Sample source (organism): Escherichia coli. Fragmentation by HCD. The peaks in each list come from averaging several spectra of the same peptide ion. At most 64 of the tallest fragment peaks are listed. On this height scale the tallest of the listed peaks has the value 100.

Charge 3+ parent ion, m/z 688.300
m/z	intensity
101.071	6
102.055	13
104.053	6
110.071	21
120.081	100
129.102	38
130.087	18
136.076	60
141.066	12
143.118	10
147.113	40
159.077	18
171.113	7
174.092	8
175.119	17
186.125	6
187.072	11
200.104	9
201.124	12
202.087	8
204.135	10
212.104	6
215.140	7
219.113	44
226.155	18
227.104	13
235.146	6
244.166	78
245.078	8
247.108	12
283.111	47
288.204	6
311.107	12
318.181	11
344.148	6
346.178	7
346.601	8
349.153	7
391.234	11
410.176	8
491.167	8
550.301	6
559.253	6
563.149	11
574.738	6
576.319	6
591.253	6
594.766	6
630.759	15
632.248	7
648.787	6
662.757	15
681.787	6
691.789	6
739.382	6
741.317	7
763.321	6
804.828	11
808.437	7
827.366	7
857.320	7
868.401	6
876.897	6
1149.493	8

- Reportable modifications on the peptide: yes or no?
  Yes, the peptide has oxidation on M1 and a potassium ion in place of a proton on D11.

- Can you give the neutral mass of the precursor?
  2061.878 Da, i.e. (m/z − 1.00728) × 3.

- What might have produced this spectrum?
  M(ox)YVDEIFSGLDYANFPK + a potassium ion in place of a proton (+37.956 Da) (site open) (prob. 99%)

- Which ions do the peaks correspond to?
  [(102.055, "imm. E"), (104.053, "imm. M"), (120.081, "imm. F"), (129.102, "y1-H2O"), (130.087, "y1-NH3"), (136.076, "imm. Y"), (143.118, "int. GL-CO"), (147.113, "y1"), (171.113, "int. GL"), (226.155, "y2-H2O"), (244.166, "y2"), (245.078, "int. DE"), (247.108, "b2-CH4SO"), (283.111, "a2"), (311.107, "b2"), (344.148, "int. VDE"), (346.178, "b3-CH4SO"), (349.153, "int. YAN"), (391.234, "y3"), (410.176, "b3"), (576.319, "y5"), (648.787, "y11(2+)"), (739.382, "y6"), (827.366, "y14(2+)"), (876.897, "y15(2+)"), (1149.493, "y10")]

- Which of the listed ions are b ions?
  b2 and b3.